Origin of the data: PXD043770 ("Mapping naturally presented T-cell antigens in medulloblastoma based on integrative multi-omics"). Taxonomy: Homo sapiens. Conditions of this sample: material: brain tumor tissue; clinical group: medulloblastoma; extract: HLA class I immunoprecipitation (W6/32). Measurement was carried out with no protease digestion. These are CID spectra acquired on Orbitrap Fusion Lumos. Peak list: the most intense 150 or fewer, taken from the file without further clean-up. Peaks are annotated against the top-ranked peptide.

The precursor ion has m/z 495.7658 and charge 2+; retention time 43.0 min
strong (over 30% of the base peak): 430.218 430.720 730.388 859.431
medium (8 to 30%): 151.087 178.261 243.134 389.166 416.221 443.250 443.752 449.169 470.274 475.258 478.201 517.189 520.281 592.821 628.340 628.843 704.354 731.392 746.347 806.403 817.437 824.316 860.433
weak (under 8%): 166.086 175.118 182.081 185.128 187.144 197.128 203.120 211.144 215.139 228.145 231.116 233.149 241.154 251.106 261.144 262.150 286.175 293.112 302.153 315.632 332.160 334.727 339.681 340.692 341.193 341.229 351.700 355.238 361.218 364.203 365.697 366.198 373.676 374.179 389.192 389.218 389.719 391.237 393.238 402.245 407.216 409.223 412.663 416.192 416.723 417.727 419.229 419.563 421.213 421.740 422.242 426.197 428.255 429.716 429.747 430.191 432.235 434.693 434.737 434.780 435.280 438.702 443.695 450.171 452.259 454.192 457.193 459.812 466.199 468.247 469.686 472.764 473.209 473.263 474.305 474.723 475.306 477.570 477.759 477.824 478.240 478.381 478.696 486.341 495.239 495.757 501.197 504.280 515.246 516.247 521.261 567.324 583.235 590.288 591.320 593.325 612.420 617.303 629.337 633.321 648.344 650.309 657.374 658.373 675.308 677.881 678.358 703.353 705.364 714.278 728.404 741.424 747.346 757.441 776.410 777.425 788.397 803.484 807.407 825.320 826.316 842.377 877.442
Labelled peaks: y2 (261.144), y4 (521.261), y5 (650.309), y6 (806.403), y7 (877.442), b2 (185.128), b3 (341.229), b4 (470.274), b5 (567.324), b6 (730.388), b6²⁺ (365.697), b7 (859.431), b7²⁺ (430.218), y2-H2O (243.134), y6-H2O (788.397), b4-H2O (452.259), b7-H2O²⁺ (421.213), b6²⁺ isotope (366.198), b7²⁺ isotope (430.720), b6 isotope (731.392), y6 isotope (807.407), b7 isotope (860.433)
Candidates, best first:
- IAREPYEL (99%)
Chemical formula: C45H71N11O14 | Theoretical neutral mass: 989.5182 Da | Share of listed intensity explained: 37% | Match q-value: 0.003 | Protein: RNA-binding protein with multiple splicing (RBPMS, Q93062) | Protein positions: 128-135 | Organism: Homo sapiens | Neutral mass: 989.517 Da